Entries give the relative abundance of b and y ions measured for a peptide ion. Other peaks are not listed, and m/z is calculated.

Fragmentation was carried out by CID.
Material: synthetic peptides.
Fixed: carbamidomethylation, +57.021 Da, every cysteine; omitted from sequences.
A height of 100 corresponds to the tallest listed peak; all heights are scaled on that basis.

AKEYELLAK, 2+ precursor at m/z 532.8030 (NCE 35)
200.139 17 b2+
218.150 4 y2+
287.184 1 y5++
311.148 5 b5++
329.182 11 b3+
331.234 3 y3+
424.232 1 b7++
433.237 1 y7++
444.318 10 y4+
459.750 1 b8++
492.245 3 b4+
497.284 11 y8++
573.361 8 y5+
621.288 5 b5+
734.372 4 b6+
736.424 40 y6+
847.456 14 b7+
865.467 100 y7+
918.493 11 b8+
993.562 1 y8+

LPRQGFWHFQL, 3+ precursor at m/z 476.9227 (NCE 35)
184.126 1 b3++
211.144 1 b2+
248.156 1 b4++
260.160 1 y2+
350.200 5 b6++
365.687 1 y5++
367.245 1 b3+
407.229 1 y3+
443.240 1 b7++
467.732 8 y7++
495.304 1 b4+
511.770 5 b8++
544.288 1 y4+
552.325 1 b5+
585.304 11 b9++
609.812 2 y9++
649.333 100 b10++
658.338 32 y10++
699.394 1 b6+
730.367 3 y5+
877.436 1 y6+
885.473 1 b7+
934.457 1 y7+
1022.532 1 b8+
1062.516 1 y8+
1169.600 1 b9+

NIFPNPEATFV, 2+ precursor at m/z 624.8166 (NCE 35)
228.134 16 b2+
265.155 45 y2+
366.202 10 y3+
375.203 53 b3+
437.239 15 y4+
472.255 2 b4+
566.282 100 y5+
586.298 31 b5+
663.335 47 y6+
777.378 5 y7+
812.394 17 b7+
874.430 52 y8+
883.431 17 b8+
984.479 59 b9+
1021.499 9 y9+
1131.547 11 b10+

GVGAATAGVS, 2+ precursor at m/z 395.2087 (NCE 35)
157.097 14 b2+
205.118 1 y2+
214.119 3 b3+
262.140 6 y3+
285.156 16 b4+
333.177 43 y4+
356.193 67 b5+
434.225 78 y5+
457.241 53 b6+
505.262 28 y6+
528.278 12 b7+
576.299 8 y7+
585.299 4 b8+
633.320 23 y8+
684.367 100 b9+
732.389 1 y9+

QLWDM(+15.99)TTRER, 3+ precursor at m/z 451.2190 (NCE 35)
175.119 5 y1+
230.635 3 y3++
242.150 4 b2+
281.159 4 y4++
304.162 2 y2+
331.683 15 y5++
405.200 34 y6++
428.229 6 b3+
460.263 2 y3+
462.714 100 y7++
524.748 3 b8++
543.256 7 b4+
555.753 54 y8++
561.310 2 y4+
589.269 3 b9++
612.296 4 y9++
662.358 1 y5+
690.292 2 b5+
791.339 1 b6+

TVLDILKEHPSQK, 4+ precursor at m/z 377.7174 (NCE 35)
138.089 1 y2++
147.113 1 y1+
199.443 1 y5+++
201.123 5 b2+
230.132 4 y4++
285.156 1 y7+++
298.661 1 y5++
314.207 1 b3+
350.538 1 b9+++
360.545 4 y9+++
362.203 1 y3+
363.182 1 y6++
392.252 1 b7++
398.887 1 y10+++
411.899 1 b11+++
427.230 1 y7++
429.234 1 b4+
436.582 100 y11+++
454.586 1 b12+++
459.256 1 y4+
469.605 10 y12+++
483.772 1 y8++
525.303 2 b9++
540.314 3 y9++
542.318 1 b5+
573.830 1 b10++
596.315 1 y5+
597.828 3 y10++
617.346 1 b11++
654.370 1 y11++
655.403 1 b6+
725.358 1 y6+
783.497 1 b7+
853.453 1 y7+
912.540 1 b8+